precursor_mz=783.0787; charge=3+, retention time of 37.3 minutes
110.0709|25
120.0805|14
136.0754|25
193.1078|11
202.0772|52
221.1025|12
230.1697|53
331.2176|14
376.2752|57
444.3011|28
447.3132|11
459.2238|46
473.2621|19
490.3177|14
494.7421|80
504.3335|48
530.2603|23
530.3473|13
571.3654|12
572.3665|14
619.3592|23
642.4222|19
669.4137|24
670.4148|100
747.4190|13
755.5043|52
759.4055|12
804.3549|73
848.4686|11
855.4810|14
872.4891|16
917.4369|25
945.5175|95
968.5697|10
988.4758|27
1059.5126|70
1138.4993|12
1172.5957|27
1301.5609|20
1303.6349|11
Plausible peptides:
1) [TMT6plex]-TNEN[Deamidated]DIAALMVPTQDGAK[TMT6plex]	0.60
2) [TMT6plex]-TN[Deamidated]ENDIAALMVPTQDGAK[TMT6plex]	0.40
The fragments leave the site open.
Neutral mass: 2346.214 Da
Peak identities (first sequence): 376.2752 y1, 447.3132 y2, 504.3335 y3, 619.3592 y4, 747.4190 y5, 848.4686 y6, 945.5175 y7, 473.2621 y7^2, 331.2176 b1, 804.3549 b5, 917.4369 b6, 988.4758 b7, 1059.5126 b8, 1172.5957 b9, 1303.6349 b10, 230.1697 whole tag

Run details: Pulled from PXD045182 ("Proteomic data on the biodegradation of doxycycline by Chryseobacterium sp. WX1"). This sample is of Chryseobacterium sp. P567 origin. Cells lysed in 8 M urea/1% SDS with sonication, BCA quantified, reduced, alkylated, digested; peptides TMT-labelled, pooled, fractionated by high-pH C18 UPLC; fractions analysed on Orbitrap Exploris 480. Sample details: strain: WX1; material: cells; time: 24 h; medium: doxycycline degradation medium. Digestion was done with trypsin. Spectra were recorded on Orbitrap Exploris 480 using HCD fragmentation.